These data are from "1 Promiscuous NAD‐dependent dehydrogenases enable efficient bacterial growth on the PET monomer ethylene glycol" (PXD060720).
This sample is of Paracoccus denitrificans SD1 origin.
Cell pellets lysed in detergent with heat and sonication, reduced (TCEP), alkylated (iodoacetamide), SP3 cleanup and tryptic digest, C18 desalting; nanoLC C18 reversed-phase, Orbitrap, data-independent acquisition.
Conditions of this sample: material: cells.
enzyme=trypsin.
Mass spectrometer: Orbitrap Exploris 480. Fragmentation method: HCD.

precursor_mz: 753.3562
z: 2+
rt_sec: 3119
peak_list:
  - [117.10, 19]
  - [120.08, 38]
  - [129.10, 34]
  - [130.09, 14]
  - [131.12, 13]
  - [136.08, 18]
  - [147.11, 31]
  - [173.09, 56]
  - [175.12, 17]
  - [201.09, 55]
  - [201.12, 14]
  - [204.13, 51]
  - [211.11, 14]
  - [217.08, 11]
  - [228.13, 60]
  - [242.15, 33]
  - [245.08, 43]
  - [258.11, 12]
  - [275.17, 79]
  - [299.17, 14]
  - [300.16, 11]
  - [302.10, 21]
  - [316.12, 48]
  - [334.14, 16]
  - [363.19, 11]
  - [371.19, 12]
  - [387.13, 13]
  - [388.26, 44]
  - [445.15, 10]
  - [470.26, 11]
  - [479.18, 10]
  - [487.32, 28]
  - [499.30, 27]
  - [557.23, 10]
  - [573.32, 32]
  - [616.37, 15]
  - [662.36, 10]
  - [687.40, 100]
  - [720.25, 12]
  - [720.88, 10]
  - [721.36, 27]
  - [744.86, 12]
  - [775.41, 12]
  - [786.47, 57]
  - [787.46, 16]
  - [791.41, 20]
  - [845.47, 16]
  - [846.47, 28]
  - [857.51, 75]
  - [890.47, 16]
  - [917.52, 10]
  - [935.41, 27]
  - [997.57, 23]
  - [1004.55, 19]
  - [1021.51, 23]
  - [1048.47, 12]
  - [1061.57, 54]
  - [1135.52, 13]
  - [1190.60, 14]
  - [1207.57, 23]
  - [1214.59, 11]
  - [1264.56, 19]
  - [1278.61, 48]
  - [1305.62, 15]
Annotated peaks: 147.11: y1 +K; 204.13: y2 +G; 275.17: y3 +A; 388.26: y4 +I; 487.32: y5 +V; 616.37: y6 +E; 687.40: y7 +A; 786.47: y8 +V; 857.51: y9 +A; 1004.55: y10 +M[Oxidation]; 1061.57: y11 +G; 1190.60: y12 +E; 1305.62: y13 +D; 201.09: b2 +AE; 316.12: b3 +D; 445.15: b4 +E; 720.25: b7 +GM[Oxidation]A; 129.10: y1-H2O; 130.09: y1-NH3; 997.57: y11-CH4SO; 173.09: a2; 721.36: precursor-CH4SO++; 217.08: internal ED-CO; 242.15: internal AVA; 245.08: internal ED; 300.16: internal VAE; 302.10: internal DEG; 371.19: internal AVAE
Putative peptide: AEDEGM[Oxidation]AVAEVIAGK (very likely)
Modifications: oxidation on M6 | Error: -6.7 ppm | Share of listed intensity explained: 60% | Source protein: Dihydrolipoyl dehydrogenase (Pden_0551, A1AZG9) | Residues: 322-336 | Taxon: Paracoccus denitrificans | Observed mass: 1504.698 Da | Order not shown by the fragments: A1-E2